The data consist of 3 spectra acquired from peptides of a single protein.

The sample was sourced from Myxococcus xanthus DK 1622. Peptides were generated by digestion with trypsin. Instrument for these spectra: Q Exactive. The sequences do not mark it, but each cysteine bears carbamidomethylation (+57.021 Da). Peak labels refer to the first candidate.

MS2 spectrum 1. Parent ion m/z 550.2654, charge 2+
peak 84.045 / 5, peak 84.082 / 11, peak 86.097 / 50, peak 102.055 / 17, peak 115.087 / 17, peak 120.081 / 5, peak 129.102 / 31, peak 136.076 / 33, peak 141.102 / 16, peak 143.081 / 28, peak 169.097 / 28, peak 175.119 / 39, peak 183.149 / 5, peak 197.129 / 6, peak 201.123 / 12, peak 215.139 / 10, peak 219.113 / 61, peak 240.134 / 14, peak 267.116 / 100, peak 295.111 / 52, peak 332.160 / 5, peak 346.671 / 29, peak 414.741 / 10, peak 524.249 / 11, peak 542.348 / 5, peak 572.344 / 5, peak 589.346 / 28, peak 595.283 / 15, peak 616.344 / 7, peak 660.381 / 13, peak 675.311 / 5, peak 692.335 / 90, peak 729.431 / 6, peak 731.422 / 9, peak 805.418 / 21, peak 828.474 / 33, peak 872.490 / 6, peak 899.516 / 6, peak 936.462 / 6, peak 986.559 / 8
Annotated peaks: imm L/I 86.10, imm Y 136.08, int. PA-CO 141.10, int. PA 169.10, y1 175.12, a2 267.12, b2 295.11, int. PAY 332.16, y6(2+) 346.67, y4 524.25, y5 595.28, y6-NH3 675.31, y6 692.34, y7 805.42, y8 936.46
Suggested sequence: YMLPAYADR [0.99]

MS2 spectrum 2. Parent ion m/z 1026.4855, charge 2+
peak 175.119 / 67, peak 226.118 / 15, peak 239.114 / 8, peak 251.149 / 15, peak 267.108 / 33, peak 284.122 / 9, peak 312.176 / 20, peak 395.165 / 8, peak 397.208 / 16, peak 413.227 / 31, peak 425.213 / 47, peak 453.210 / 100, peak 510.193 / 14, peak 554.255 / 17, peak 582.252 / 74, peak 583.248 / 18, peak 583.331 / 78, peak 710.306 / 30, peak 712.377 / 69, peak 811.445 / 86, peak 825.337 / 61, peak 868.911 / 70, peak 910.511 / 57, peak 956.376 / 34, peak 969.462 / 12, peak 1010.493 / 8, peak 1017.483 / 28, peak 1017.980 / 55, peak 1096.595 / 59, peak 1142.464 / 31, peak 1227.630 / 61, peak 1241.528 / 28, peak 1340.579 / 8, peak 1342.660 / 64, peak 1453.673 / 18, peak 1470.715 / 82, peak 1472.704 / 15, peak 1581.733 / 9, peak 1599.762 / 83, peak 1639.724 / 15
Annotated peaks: y1 175.12, int. TH 239.11, int. LH 251.15, int. HE 267.11, y2 312.18, int. HEQ 395.17, y3 413.23, a4 425.21, b4 453.21, int. HEQD 510.19, a5 554.26, b5 582.25, y5 583.33, b6 710.31, y6 712.38, y7 811.45, b7 825.34, y14(2+) 868.91, y8 910.51, b8 956.38, parent-H2O(2+) 1017.48, parent-NH3(2+) 1017.98, y9 1096.60, b9 1142.46, y10 1227.63, b10 1241.53, y11 1342.66, y12 1470.72, y13-H2O 1581.73, y13 1599.76
Suggested sequence: DSLHEQDMWVVEGLTHR [0.99]

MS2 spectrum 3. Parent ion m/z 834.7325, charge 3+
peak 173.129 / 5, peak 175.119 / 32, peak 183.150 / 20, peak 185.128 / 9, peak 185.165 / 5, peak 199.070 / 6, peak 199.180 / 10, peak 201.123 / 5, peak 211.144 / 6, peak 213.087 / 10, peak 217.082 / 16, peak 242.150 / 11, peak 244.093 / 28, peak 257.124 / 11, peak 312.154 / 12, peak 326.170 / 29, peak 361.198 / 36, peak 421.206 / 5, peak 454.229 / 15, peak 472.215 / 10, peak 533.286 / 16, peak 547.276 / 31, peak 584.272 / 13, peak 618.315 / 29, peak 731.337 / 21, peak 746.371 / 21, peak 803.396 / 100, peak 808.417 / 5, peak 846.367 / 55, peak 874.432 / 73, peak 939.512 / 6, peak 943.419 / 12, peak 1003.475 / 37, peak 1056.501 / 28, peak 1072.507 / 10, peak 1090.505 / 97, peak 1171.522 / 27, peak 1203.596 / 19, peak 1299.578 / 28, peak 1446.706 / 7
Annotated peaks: int. LS-CO 173.13, y1 175.12, int. PI-CO 183.15, int. SE-H2O 199.07, int. LS 201.12, int. PI 211.14, int. DP 213.09, int. SE 217.08, int. QL 242.15, int. DQ 244.09, int. AGQ 257.12, int. DPI 326.17, y2 361.20, b3 421.21, int. PIDQ 454.23, b7(2+) 472.22, y3 547.28, b4 584.27, y4 618.32, b5 731.34, y5 746.37, y6 803.40, b6 846.37, y7 874.43, b7 943.42, y8 1003.48, b8 1056.50, y9-H2O 1072.51, y9 1090.51, b9 1171.52, y10 1203.60, b10 1299.58
Suggested sequence: KYEYFDPIDQLSEAGQAWWR [0.99]

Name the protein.
L-lysine 2,3-aminomutase (MXAN_4699, Q1D3A8).

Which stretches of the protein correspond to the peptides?
YMLPAYADR (114-122), DSLHEQDMWVVEGLTHR (135-151), KYEYFDPIDQLSEAGQAWWR (431-450).

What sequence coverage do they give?
Coverage 10% (46/456 residues).